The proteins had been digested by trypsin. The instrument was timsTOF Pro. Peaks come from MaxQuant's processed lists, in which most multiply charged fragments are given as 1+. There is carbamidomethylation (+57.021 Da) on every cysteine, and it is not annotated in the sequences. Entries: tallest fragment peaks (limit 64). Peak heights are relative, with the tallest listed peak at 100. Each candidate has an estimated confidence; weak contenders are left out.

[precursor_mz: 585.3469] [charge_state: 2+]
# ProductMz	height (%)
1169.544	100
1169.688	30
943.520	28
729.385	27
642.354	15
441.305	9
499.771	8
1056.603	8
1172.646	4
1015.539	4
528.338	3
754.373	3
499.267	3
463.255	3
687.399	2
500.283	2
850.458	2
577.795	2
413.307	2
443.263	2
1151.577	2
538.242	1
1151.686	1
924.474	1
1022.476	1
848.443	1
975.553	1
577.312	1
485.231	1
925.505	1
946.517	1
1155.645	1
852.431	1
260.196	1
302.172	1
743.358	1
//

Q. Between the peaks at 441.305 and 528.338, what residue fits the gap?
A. Observed difference: 87.033. Matching residue: serine (S). Residue mass: 87.032.

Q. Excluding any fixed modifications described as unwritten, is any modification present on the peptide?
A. Yes. What should be reported: hydroxyisobutyrylation on K3.

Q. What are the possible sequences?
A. ILK[hydroxyisobutyryl]SPEIQR [fairly confident, 90%]

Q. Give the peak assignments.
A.
642.354	y(5)
729.385	y(6)
943.520	y(7)
1056.603	y(8)
441.305	b(3)
528.338	b(4)
925.505	y(7)-H2O
463.255	y(7)-H2O++
413.307	a(3)
1169.688	p

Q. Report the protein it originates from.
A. Large ribosomal subunit protein uL4 (Rpl4, Q9D8E6), residues 292 to 300.

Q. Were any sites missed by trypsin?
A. No.